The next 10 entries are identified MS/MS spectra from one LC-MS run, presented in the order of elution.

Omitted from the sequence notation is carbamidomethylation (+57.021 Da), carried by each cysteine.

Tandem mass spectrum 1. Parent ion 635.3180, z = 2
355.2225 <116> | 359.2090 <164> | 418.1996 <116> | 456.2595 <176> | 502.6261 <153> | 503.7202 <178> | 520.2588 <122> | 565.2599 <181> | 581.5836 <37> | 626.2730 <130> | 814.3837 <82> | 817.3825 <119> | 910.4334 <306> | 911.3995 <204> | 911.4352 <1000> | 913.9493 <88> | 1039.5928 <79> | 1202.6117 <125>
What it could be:
#1 MVKPPAGGNEGGR | 0.90
Monoisotopic mass: 1268.6296 Da
Explained intensity: 49%
Neutral mass: 1268.621 Da
Annotated peaks:
355.2225 <116> unassigned | 359.2090 <164> b3 | 418.1996 <116> y4 | 456.2595 <176> b4 | 502.6261 <153> unassigned | 503.7202 <178> unassigned | 520.2588 <122> y11 2+ | 565.2599 <181> unassigned | 581.5836 <37> unassigned | 626.2730 <130> unassigned | 814.3837 <82> y9 | 817.3825 <119> unassigned | 910.4334 <306> unassigned | 911.3995 <204> unassigned | 911.4352 <1000> y10 | 913.9493 <88> unassigned | 1039.5928 <79> unassigned | 1202.6117 <125> unassigned

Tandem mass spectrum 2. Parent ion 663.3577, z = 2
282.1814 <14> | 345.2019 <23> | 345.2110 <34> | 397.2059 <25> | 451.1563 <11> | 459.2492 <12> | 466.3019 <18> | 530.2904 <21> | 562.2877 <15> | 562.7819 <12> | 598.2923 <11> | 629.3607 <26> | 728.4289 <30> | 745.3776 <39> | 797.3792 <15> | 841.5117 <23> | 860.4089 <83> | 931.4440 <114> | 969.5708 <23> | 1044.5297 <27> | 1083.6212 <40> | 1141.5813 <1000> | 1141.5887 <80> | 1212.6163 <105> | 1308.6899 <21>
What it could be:
#1 IAPLADSQANPTK | 0.99
Monoisotopic mass: 1324.6987 Da
Explained intensity: 84%
Neutral mass: 1324.701 Da
Annotated peaks:
282.1814 <14> b3 | 345.2019 <23> unassigned | 345.2110 <34> y3 | 397.2059 <25> internal-PLAD | 451.1563 <11> unassigned | 459.2492 <12> y4 | 466.3019 <18> b5 | 530.2904 <21> y5 | 562.2877 <15> y11-H2O 2+ | 562.7819 <12> y11-NH3 2+ | 598.2923 <11> y12-NH3 2+ | 629.3607 <26> unassigned | 728.4289 <30> unassigned | 745.3776 <39> y7 | 797.3792 <15> unassigned | 841.5117 <23> unassigned | 860.4089 <83> y8 | 931.4440 <114> y9 | 969.5708 <23> unassigned | 1044.5297 <27> y10 | 1083.6212 <40> unassigned | 1141.5813 <1000> y11 | 1141.5887 <80> unassigned | 1212.6163 <105> y12 | 1308.6899 <21> unassigned
Probable second peptide in the scan: NQNGAIVAQSVPK, 2+, precursor 663.36. Ions: y6 629.3607, y7 728.4289, y8 841.5117, y10 969.5708

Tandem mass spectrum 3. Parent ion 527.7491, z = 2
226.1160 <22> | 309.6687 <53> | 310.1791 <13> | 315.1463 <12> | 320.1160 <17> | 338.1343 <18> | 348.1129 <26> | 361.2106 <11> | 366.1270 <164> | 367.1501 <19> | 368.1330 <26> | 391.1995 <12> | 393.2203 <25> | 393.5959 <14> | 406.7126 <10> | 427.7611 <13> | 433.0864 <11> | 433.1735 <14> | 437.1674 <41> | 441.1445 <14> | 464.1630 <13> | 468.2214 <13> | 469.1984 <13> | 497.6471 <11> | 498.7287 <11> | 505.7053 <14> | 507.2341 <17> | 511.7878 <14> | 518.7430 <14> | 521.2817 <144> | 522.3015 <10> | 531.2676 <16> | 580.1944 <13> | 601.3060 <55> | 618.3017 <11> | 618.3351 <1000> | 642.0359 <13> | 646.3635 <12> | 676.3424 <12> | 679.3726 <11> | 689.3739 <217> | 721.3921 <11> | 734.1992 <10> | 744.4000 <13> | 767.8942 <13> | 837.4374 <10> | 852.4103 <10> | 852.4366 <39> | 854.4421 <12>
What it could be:
#1 SDYAPGAAFR | 0.99
Monoisotopic mass: 1053.4880 Da
Explained intensity: 80%
Neutral mass: 1053.484 Da
Annotated peaks:
226.1160 <22> internal-APG | 309.6687 <53> y6 2+ | 310.1791 <13> unassigned | 315.1463 <12> unassigned | 320.1160 <17> unassigned | 338.1343 <18> a3 | 348.1129 <26> b3-H2O | 361.2106 <11> unassigned | 366.1270 <164> b3 | 367.1501 <19> unassigned | 368.1330 <26> unassigned | 391.1995 <12> unassigned | 393.2203 <25> y3 | 393.5959 <14> unassigned | 406.7126 <10> unassigned | 427.7611 <13> unassigned | 433.0864 <11> unassigned | 433.1735 <14> unassigned | 437.1674 <41> b4 | 441.1445 <14> unassigned | 464.1630 <13> unassigned | 468.2214 <13> unassigned | 469.1984 <13> unassigned | 497.6471 <11> unassigned | 498.7287 <11> unassigned | 505.7053 <14> unassigned | 507.2341 <17> unassigned | 511.7878 <14> unassigned | 518.7430 <14> precursor-H2O 2+ | 521.2817 <144> y5 | 522.3015 <10> unassigned | 531.2676 <16> unassigned | 580.1944 <13> unassigned | 601.3060 <55> y6-NH3 | 618.3017 <11> unassigned | 618.3351 <1000> y6 | 642.0359 <13> unassigned | 646.3635 <12> unassigned | 676.3424 <12> unassigned | 679.3726 <11> unassigned | 689.3739 <217> y7 | 721.3921 <11> unassigned | 734.1992 <10> unassigned | 744.4000 <13> unassigned | 767.8942 <13> unassigned | 837.4374 <10> unassigned | 852.4103 <10> unassigned | 852.4366 <39> y8 | 854.4421 <12> unassigned

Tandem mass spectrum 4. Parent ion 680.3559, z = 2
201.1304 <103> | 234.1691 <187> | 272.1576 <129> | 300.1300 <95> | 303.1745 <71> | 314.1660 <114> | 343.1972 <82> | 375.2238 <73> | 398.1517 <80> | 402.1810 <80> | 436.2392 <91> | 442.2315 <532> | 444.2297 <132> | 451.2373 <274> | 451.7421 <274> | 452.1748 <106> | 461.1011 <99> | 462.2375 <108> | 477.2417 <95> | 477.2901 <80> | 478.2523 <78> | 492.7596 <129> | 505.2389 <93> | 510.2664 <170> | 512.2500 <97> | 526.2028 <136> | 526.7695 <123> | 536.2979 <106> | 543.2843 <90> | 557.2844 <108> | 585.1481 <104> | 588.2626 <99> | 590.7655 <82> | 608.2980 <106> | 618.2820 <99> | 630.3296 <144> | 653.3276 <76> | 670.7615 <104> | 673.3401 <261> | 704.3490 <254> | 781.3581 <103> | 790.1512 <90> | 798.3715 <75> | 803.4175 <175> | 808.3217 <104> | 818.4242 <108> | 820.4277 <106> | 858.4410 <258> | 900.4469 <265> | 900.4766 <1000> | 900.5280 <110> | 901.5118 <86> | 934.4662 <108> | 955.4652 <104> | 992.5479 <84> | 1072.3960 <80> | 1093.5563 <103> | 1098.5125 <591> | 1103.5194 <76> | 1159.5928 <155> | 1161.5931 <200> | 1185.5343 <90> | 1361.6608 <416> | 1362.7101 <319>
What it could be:
#1 SIASTPVGACLQR | 0.99
Monoisotopic mass: 1358.6976 Da
Explained intensity: 26%
Neutral mass: 1358.697 Da
Annotated peaks:
201.1304 <103> unassigned | 234.1691 <187> unassigned | 272.1576 <129> b3 | 300.1300 <95> unassigned | 303.1745 <71> y2 | 314.1660 <114> unassigned | 343.1972 <82> unassigned | 375.2238 <73> unassigned | 398.1517 <80> unassigned | 402.1810 <80> internal-CLQ | 436.2392 <91> unassigned | 442.2315 <532> b5-H2O | 444.2297 <132> unassigned | 451.2373 <274> unassigned | 451.7421 <274> unassigned | 452.1748 <106> unassigned | 461.1011 <99> unassigned | 462.2375 <108> unassigned | 477.2417 <95> unassigned | 477.2901 <80> unassigned | 478.2523 <78> unassigned | 492.7596 <129> y9-NH3 2+ | 505.2389 <93> unassigned | 510.2664 <170> unassigned | 512.2500 <97> unassigned | 526.2028 <136> unassigned | 526.7695 <123> unassigned | 536.2979 <106> unassigned | 543.2843 <90> unassigned | 557.2844 <108> b6 | 585.1481 <104> unassigned | 588.2626 <99> unassigned | 590.7655 <82> unassigned | 608.2980 <106> unassigned | 618.2820 <99> unassigned | 630.3296 <144> unassigned | 653.3276 <76> unassigned | 670.7615 <104> unassigned | 673.3401 <261> unassigned | 704.3490 <254> y6 | 781.3581 <103> unassigned | 790.1512 <90> unassigned | 798.3715 <75> unassigned | 803.4175 <175> y7 | 808.3217 <104> unassigned | 818.4242 <108> unassigned | 820.4277 <106> unassigned | 858.4410 <258> unassigned | 900.4469 <265> unassigned | 900.4766 <1000> y8 | 900.5280 <110> unassigned | 901.5118 <86> unassigned | 934.4662 <108> unassigned | 955.4652 <104> unassigned | 992.5479 <84> unassigned | 1072.3960 <80> unassigned | 1093.5563 <103> unassigned | 1098.5125 <591> unassigned | 1103.5194 <76> unassigned | 1159.5928 <155> y11 | 1161.5931 <200> unassigned | 1185.5343 <90> unassigned | 1361.6608 <416> unassigned | 1362.7101 <319> unassigned

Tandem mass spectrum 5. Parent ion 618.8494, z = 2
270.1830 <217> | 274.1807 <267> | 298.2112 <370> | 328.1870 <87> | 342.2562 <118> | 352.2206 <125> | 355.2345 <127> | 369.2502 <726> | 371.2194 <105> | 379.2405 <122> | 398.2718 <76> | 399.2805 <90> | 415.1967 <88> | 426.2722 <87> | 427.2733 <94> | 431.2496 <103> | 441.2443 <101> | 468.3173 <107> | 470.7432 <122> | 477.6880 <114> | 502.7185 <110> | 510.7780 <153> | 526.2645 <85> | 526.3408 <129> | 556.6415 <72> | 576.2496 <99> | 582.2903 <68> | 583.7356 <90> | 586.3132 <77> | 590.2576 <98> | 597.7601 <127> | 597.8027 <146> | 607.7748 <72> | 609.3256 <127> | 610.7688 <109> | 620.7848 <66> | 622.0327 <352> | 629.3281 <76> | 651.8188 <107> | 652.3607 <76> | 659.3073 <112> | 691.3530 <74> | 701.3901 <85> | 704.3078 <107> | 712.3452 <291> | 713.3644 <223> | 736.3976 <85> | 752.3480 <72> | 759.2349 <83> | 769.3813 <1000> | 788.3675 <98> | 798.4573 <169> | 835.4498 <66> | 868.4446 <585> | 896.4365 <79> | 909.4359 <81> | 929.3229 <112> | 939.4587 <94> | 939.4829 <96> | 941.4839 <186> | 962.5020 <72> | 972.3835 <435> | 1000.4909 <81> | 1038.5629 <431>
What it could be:
#1 VVVAVGPEPDVR | 0.90
Monoisotopic mass: 1235.6874 Da
Explained intensity: 35%
Neutral mass: 1235.684 Da
Annotated peaks:
270.1830 <217> unassigned | 274.1807 <267> unassigned | 298.2112 <370> b3 | 328.1870 <87> unassigned | 342.2562 <118> unassigned | 352.2206 <125> unassigned | 355.2345 <127> unassigned | 369.2502 <726> b4 | 371.2194 <105> unassigned | 379.2405 <122> unassigned | 398.2718 <76> unassigned | 399.2805 <90> unassigned | 415.1967 <88> unassigned | 426.2722 <87> unassigned | 427.2733 <94> unassigned | 431.2496 <103> unassigned | 441.2443 <101> unassigned | 468.3173 <107> b5 | 470.7432 <122> unassigned | 477.6880 <114> unassigned | 502.7185 <110> unassigned | 510.7780 <153> y10-H2O 2+ | 526.2645 <85> unassigned | 526.3408 <129> unassigned | 556.6415 <72> unassigned | 576.2496 <99> unassigned | 582.2903 <68> unassigned | 583.7356 <90> unassigned | 586.3132 <77> unassigned | 590.2576 <98> unassigned | 597.7601 <127> unassigned | 597.8027 <146> unassigned | 607.7748 <72> unassigned | 609.3256 <127> unassigned | 610.7688 <109> unassigned | 620.7848 <66> unassigned | 622.0327 <352> unassigned | 629.3281 <76> unassigned | 651.8188 <107> unassigned | 652.3607 <76> unassigned | 659.3073 <112> unassigned | 691.3530 <74> unassigned | 701.3901 <85> unassigned | 704.3078 <107> unassigned | 712.3452 <291> unassigned | 713.3644 <223> unassigned | 736.3976 <85> unassigned | 752.3480 <72> y7-NH3 | 759.2349 <83> unassigned | 769.3813 <1000> y7 | 788.3675 <98> unassigned | 798.4573 <169> unassigned | 835.4498 <66> unassigned | 868.4446 <585> y8 | 896.4365 <79> unassigned | 909.4359 <81> unassigned | 929.3229 <112> unassigned | 939.4587 <94> unassigned | 939.4829 <96> y9 | 941.4839 <186> unassigned | 962.5020 <72> unassigned | 972.3835 <435> unassigned | 1000.4909 <81> unassigned | 1038.5629 <431> y10

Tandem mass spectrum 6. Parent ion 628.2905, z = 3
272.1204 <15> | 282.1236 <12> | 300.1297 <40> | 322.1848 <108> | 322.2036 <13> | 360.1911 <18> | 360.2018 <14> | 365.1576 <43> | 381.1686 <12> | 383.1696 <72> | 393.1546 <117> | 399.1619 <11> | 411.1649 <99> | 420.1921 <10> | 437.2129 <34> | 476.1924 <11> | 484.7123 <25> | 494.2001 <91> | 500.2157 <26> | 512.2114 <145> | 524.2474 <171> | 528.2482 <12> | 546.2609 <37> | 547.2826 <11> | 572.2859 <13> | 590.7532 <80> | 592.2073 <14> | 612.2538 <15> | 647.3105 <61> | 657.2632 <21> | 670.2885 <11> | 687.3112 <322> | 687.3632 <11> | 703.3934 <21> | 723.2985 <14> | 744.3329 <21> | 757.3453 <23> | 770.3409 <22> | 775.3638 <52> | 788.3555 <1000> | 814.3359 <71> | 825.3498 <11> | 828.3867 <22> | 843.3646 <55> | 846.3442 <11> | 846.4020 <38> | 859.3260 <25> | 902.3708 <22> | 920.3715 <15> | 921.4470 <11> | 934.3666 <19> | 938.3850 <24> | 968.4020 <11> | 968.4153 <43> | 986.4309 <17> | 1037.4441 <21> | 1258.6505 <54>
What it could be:
#1 MFTDDLNTVAQTADGQR | 0.90
Monoisotopic mass: 1881.8527 Da
Explained intensity: 10%
Neutral mass: 1881.850 Da
Annotated peaks:
272.1204 <15> unassigned | 282.1236 <12> unassigned | 300.1297 <40> unassigned | 322.1848 <108> unassigned | 322.2036 <13> unassigned | 360.1911 <18> unassigned | 360.2018 <14> y3 | 365.1576 <43> unassigned | 381.1686 <12> unassigned | 383.1696 <72> unassigned | 393.1546 <117> unassigned | 399.1619 <11> unassigned | 411.1649 <99> unassigned | 420.1921 <10> unassigned | 437.2129 <34> unassigned | 476.1924 <11> unassigned | 484.7123 <25> unassigned | 494.2001 <91> unassigned | 500.2157 <26> unassigned | 512.2114 <145> unassigned | 524.2474 <171> unassigned | 528.2482 <12> y5-H2O | 546.2609 <37> y5 | 547.2826 <11> unassigned | 572.2859 <13> unassigned | 590.7532 <80> unassigned | 592.2073 <14> b5-H2O | 612.2538 <15> unassigned | 647.3105 <61> y6 | 657.2632 <21> unassigned | 670.2885 <11> unassigned | 687.3112 <322> unassigned | 687.3632 <11> unassigned | 703.3934 <21> unassigned | 723.2985 <14> b6 | 744.3329 <21> unassigned | 757.3453 <23> y7-H2O | 770.3409 <22> unassigned | 775.3638 <52> y7 | 788.3555 <1000> unassigned | 814.3359 <71> unassigned | 825.3498 <11> unassigned | 828.3867 <22> y8-H2O | 843.3646 <55> unassigned | 846.3442 <11> unassigned | 846.4020 <38> y8 | 859.3260 <25> unassigned | 902.3708 <22> unassigned | 920.3715 <15> b8-H2O | 921.4470 <11> unassigned | 934.3666 <19> unassigned | 938.3850 <24> b8 | 968.4020 <11> unassigned | 968.4153 <43> unassigned | 986.4309 <17> unassigned | 1037.4441 <21> b9 | 1258.6505 <54> unassigned

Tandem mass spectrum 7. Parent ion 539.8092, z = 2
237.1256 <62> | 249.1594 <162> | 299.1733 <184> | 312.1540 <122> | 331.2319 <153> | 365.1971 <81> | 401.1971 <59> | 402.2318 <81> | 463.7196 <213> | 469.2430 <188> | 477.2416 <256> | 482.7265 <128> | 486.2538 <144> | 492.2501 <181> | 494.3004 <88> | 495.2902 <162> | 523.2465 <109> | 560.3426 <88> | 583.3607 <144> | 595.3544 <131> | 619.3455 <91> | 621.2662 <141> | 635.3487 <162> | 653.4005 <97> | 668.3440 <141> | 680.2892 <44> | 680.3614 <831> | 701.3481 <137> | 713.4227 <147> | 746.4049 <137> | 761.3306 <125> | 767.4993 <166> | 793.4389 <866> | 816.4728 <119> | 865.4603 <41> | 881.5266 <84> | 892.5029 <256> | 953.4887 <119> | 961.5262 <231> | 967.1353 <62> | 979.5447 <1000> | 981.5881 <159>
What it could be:
#1 VSVLADYLAK | 0.99
Monoisotopic mass: 1077.6070 Da
Explained intensity: 43%
Neutral mass: 1077.604 Da
Annotated peaks:
237.1256 <62> unassigned | 249.1594 <162> unassigned | 299.1733 <184> unassigned | 312.1540 <122> unassigned | 331.2319 <153> y3 | 365.1971 <81> unassigned | 401.1971 <59> unassigned | 402.2318 <81> unassigned | 463.7196 <213> unassigned | 469.2430 <188> unassigned | 477.2416 <256> unassigned | 482.7265 <128> unassigned | 486.2538 <144> unassigned | 492.2501 <181> unassigned | 494.3004 <88> y4 | 495.2902 <162> unassigned | 523.2465 <109> unassigned | 560.3426 <88> unassigned | 583.3607 <144> unassigned | 595.3544 <131> unassigned | 619.3455 <91> unassigned | 621.2662 <141> unassigned | 635.3487 <162> unassigned | 653.4005 <97> unassigned | 668.3440 <141> unassigned | 680.2892 <44> unassigned | 680.3614 <831> y6 | 701.3481 <137> unassigned | 713.4227 <147> unassigned | 746.4049 <137> unassigned | 761.3306 <125> unassigned | 767.4993 <166> unassigned | 793.4389 <866> y7 | 816.4728 <119> unassigned | 865.4603 <41> unassigned | 881.5266 <84> unassigned | 892.5029 <256> y8 | 953.4887 <119> unassigned | 961.5262 <231> y9-H2O | 967.1353 <62> unassigned | 979.5447 <1000> y9 | 981.5881 <159> unassigned

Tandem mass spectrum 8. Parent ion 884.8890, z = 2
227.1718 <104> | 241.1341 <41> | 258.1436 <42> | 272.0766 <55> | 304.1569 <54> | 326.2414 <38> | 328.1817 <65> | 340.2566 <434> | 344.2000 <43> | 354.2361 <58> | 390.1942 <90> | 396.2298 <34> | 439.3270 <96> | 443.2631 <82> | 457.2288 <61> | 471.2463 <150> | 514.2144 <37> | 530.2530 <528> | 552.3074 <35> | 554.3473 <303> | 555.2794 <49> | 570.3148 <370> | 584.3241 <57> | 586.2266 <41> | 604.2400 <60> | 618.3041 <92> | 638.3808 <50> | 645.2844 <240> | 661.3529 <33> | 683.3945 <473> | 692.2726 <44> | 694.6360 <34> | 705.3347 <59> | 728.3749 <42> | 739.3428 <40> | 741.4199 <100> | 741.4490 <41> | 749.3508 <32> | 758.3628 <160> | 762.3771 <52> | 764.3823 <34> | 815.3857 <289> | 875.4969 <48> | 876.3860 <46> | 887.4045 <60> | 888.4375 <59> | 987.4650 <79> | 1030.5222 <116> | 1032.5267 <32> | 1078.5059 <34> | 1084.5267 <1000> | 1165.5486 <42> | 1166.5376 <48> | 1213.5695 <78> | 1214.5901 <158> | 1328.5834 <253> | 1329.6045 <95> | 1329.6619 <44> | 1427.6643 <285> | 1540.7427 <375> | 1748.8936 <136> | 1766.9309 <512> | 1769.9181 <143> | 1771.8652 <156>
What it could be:
#1 DGGMSGVSTDLMDLDQK | 0.90
Monoisotopic mass: 1767.7655 Da
Explained intensity: 6%
Neutral mass: 1767.763 Da
Annotated peaks:
227.1718 <104> unassigned | 241.1341 <41> unassigned | 258.1436 <42> y2-NH3 | 272.0766 <55> unassigned | 304.1569 <54> unassigned | 326.2414 <38> unassigned | 328.1817 <65> unassigned | 340.2566 <434> unassigned | 344.2000 <43> unassigned | 354.2361 <58> unassigned | 390.1942 <90> y3 | 396.2298 <34> unassigned | 439.3270 <96> unassigned | 443.2631 <82> unassigned | 457.2288 <61> unassigned | 471.2463 <150> unassigned | 514.2144 <37> unassigned | 530.2530 <528> unassigned | 552.3074 <35> unassigned | 554.3473 <303> unassigned | 555.2794 <49> unassigned | 570.3148 <370> unassigned | 584.3241 <57> unassigned | 586.2266 <41> b7-H2O | 604.2400 <60> b7 | 618.3041 <92> y5 | 638.3808 <50> unassigned | 645.2844 <240> unassigned | 661.3529 <33> unassigned | 683.3945 <473> unassigned | 692.2726 <44> unassigned | 694.6360 <34> unassigned | 705.3347 <59> unassigned | 728.3749 <42> unassigned | 739.3428 <40> unassigned | 741.4199 <100> unassigned | 741.4490 <41> unassigned | 749.3508 <32> y6 | 758.3628 <160> unassigned | 762.3771 <52> unassigned | 764.3823 <34> unassigned | 815.3857 <289> unassigned | 875.4969 <48> unassigned | 876.3860 <46> precursor-NH3 2+ | 887.4045 <60> unassigned | 888.4375 <59> unassigned | 987.4650 <79> unassigned | 1030.5222 <116> unassigned | 1032.5267 <32> unassigned | 1078.5059 <34> y9 | 1084.5267 <1000> unassigned | 1165.5486 <42> y10 | 1166.5376 <48> unassigned | 1213.5695 <78> unassigned | 1214.5901 <158> unassigned | 1328.5834 <253> unassigned | 1329.6045 <95> unassigned | 1329.6619 <44> unassigned | 1427.6643 <285> unassigned | 1540.7427 <375> unassigned | 1748.8936 <136> unassigned | 1766.9309 <512> unassigned | 1769.9181 <143> unassigned | 1771.8652 <156> unassigned
Probable second peptide in the scan: LIIVDEPTAGLDPEER, 2+, precursor 883.96. Ions: b3 340.2566, b4 439.3270, y4 530.2530, y5 645.2844, b6 683.3945, y6 758.3628, y7 815.3857, y10 1084.5267, y11 1213.5695, y13 1427.6643, y14 1540.7427

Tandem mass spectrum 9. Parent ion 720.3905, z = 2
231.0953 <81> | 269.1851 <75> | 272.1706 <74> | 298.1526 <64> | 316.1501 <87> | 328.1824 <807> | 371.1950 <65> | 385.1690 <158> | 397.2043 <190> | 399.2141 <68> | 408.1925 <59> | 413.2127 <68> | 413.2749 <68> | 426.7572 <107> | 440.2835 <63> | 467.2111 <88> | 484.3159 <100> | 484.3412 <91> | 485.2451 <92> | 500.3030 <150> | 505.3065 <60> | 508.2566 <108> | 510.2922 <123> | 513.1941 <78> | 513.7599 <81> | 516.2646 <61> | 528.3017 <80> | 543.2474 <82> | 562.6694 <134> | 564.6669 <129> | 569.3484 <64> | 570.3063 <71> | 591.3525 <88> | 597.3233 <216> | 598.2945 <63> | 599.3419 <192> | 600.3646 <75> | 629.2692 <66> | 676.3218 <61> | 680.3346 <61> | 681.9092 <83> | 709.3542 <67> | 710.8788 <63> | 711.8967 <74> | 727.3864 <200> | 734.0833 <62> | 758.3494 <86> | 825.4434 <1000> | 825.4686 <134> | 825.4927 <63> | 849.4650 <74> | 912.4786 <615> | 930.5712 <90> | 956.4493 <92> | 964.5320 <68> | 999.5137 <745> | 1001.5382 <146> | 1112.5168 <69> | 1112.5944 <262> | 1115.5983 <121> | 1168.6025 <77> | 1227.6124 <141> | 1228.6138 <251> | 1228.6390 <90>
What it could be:
#1 VLDLSSPEDLVPR | 0.99
Monoisotopic mass: 1438.7668 Da
Explained intensity: 52%
Neutral mass: 1438.766 Da
Annotated peaks:
231.0953 <81> unassigned | 269.1851 <75> unassigned | 272.1706 <74> y2 | 298.1526 <64> unassigned | 316.1501 <87> internal-DLS | 328.1824 <807> b3 | 371.1950 <65> unassigned | 385.1690 <158> unassigned | 397.2043 <190> unassigned | 399.2141 <68> unassigned | 408.1925 <59> unassigned | 413.2127 <68> unassigned | 413.2749 <68> unassigned | 426.7572 <107> unassigned | 440.2835 <63> unassigned | 467.2111 <88> unassigned | 484.3159 <100> y4 | 484.3412 <91> unassigned | 485.2451 <92> unassigned | 500.3030 <150> a5 | 505.3065 <60> unassigned | 508.2566 <108> unassigned | 510.2922 <123> b5-H2O | 513.1941 <78> unassigned | 513.7599 <81> unassigned | 516.2646 <61> unassigned | 528.3017 <80> b5 | 543.2474 <82> unassigned | 562.6694 <134> unassigned | 564.6669 <129> unassigned | 569.3484 <64> unassigned | 570.3063 <71> unassigned | 591.3525 <88> unassigned | 597.3233 <216> b6-H2O | 598.2945 <63> unassigned | 599.3419 <192> y5 | 600.3646 <75> unassigned | 629.2692 <66> unassigned | 676.3218 <61> unassigned | 680.3346 <61> unassigned | 681.9092 <83> unassigned | 709.3542 <67> unassigned | 710.8788 <63> unassigned | 711.8967 <74> unassigned | 727.3864 <200> unassigned | 734.0833 <62> unassigned | 758.3494 <86> unassigned | 825.4434 <1000> y7 | 825.4686 <134> unassigned | 825.4927 <63> unassigned | 849.4650 <74> unassigned | 912.4786 <615> y8 | 930.5712 <90> unassigned | 956.4493 <92> b9 | 964.5320 <68> unassigned | 999.5137 <745> y9 | 1001.5382 <146> unassigned | 1112.5168 <69> unassigned | 1112.5944 <262> y10 | 1115.5983 <121> unassigned | 1168.6025 <77> b11 | 1227.6124 <141> y11 | 1228.6138 <251> unassigned | 1228.6390 <90> unassigned

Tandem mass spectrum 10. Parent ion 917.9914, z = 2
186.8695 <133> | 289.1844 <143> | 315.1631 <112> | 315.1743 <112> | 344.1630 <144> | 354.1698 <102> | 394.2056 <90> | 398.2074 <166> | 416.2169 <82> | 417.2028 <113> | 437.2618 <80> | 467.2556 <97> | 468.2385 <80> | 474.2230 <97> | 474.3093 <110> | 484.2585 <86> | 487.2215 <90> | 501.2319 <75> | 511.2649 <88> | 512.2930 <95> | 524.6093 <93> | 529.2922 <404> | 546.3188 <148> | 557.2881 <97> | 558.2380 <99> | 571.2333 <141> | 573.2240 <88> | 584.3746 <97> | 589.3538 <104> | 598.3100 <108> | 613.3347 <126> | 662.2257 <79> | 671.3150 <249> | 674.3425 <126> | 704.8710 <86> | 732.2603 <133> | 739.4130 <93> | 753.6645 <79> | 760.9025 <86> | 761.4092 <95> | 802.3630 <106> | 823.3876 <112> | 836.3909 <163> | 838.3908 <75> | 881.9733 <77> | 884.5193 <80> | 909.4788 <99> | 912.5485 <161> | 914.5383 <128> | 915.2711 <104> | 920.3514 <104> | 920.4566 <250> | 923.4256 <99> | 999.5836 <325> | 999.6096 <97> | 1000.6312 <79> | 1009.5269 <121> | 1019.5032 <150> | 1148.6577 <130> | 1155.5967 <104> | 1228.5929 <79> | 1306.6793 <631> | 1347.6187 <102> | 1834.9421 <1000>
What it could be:
#1 TNVTLCFSPTQALLAAK | 0.90
Monoisotopic mass: 1833.9659 Da
Explained intensity: 31%
Neutral mass: 1833.968 Da
Annotated peaks:
186.8695 <133> unassigned | 289.1844 <143> y3 | 315.1631 <112> b3 | 315.1743 <112> unassigned | 344.1630 <144> unassigned | 354.1698 <102> unassigned | 394.2056 <90> unassigned | 398.2074 <166> b4-H2O | 416.2169 <82> b4 | 417.2028 <113> unassigned | 437.2618 <80> unassigned | 467.2556 <97> unassigned | 468.2385 <80> unassigned | 474.2230 <97> unassigned | 474.3093 <110> unassigned | 484.2585 <86> unassigned | 487.2215 <90> unassigned | 501.2319 <75> unassigned | 511.2649 <88> unassigned | 512.2930 <95> unassigned | 524.6093 <93> unassigned | 529.2922 <404> b5 | 546.3188 <148> unassigned | 557.2881 <97> unassigned | 558.2380 <99> unassigned | 571.2333 <141> unassigned | 573.2240 <88> unassigned | 584.3746 <97> unassigned | 589.3538 <104> unassigned | 598.3100 <108> unassigned | 613.3347 <126> unassigned | 662.2257 <79> unassigned | 671.3150 <249> b6-H2O | 674.3425 <126> unassigned | 704.8710 <86> unassigned | 732.2603 <133> unassigned | 739.4130 <93> unassigned | 753.6645 <79> unassigned | 760.9025 <86> y14 2+ | 761.4092 <95> y14 2+ isotope | 802.3630 <106> unassigned | 823.3876 <112> unassigned | 836.3909 <163> b7 | 838.3908 <75> unassigned | 881.9733 <77> unassigned | 884.5193 <80> unassigned | 909.4788 <99> precursor-NH3 2+ | 912.5485 <161> y9 | 914.5383 <128> unassigned | 915.2711 <104> unassigned | 920.3514 <104> unassigned | 920.4566 <250> unassigned | 923.4256 <99> b8 | 999.5836 <325> y10 | 999.6096 <97> unassigned | 1000.6312 <79> unassigned | 1009.5269 <121> unassigned | 1019.5032 <150> unassigned | 1148.6577 <130> unassigned | 1155.5967 <104> unassigned | 1228.5929 <79> unassigned | 1306.6793 <631> y12 | 1347.6187 <102> unassigned | 1834.9421 <1000> unassigned

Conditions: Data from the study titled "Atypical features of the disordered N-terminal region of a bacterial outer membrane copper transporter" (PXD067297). The sample was taken from Caulobacter vibrioides NA1000. The sample: strain: NA1000; medium: PYE. The peptides come from proteins digested with trypsin. MS/MS acquired on timsTOF Pro.